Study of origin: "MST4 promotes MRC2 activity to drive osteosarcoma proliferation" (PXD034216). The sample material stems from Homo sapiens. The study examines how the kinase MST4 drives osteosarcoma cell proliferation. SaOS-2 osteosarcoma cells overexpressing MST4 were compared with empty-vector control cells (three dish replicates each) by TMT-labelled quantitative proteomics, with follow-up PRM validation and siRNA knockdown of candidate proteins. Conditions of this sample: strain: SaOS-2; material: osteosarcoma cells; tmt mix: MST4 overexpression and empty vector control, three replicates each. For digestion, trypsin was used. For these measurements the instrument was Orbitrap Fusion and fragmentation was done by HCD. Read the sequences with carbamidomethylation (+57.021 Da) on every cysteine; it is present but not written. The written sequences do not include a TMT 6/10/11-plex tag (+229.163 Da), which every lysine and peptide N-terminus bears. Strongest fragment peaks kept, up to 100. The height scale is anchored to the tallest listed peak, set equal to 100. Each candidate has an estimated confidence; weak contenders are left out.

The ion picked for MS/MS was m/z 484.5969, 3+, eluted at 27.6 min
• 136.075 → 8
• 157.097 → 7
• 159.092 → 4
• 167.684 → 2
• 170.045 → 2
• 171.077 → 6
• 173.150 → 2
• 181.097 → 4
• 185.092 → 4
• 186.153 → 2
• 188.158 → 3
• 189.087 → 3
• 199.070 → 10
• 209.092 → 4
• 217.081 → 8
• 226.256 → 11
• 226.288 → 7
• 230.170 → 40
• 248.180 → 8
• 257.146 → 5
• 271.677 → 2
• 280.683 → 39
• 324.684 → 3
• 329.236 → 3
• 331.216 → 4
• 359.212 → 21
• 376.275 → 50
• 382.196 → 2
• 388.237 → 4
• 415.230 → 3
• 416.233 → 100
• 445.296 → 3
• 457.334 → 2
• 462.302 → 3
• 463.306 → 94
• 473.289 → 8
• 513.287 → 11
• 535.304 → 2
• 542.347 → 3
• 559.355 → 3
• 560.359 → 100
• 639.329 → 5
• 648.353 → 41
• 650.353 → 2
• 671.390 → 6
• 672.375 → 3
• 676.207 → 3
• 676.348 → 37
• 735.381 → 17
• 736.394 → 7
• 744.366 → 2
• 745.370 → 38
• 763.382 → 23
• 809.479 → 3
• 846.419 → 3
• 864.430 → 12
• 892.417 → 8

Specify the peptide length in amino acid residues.
A total of 9 residues.

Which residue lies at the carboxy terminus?
The residue is lysine (K).

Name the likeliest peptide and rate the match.
EGPYSEPSK
Assignment confidence: 0.99

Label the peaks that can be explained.
136.075 [imm Y], 157.097 [internal PS-CO], 185.092 [internal PS], 189.087 [internal SE-CO], 199.070 [internal SE-H2O], 217.081 [internal SE], 230.170 [tag ion], 271.677 [y3-H2O++], 280.683 [y3++], 331.216 [a1], 359.212 [b1], 376.275 [y1], 388.237 [a2], 416.233 [b2], 445.296 [y2-H2O], 463.306 [y2], 513.287 [b3], 542.347 [y3-H2O], 560.359 [y3], 648.353 [a4], 671.390 [y4-H2O], 672.375 [y4-NH3], 676.348 [b4], 735.381 [a5], 745.370 [b5-H2O], 763.382 [b5], 864.430 [a6], 892.417 [b6]

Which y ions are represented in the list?
y1, y2 and y3.

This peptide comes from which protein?
PALM2-AKAP2 fusion protein (PALM2AKAP2, Q9Y2D5), residues 646 to 654.

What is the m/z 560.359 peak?
Assignment for m/z 560.359: y3, i.e. the last 3 residues (PSK), charge 1+.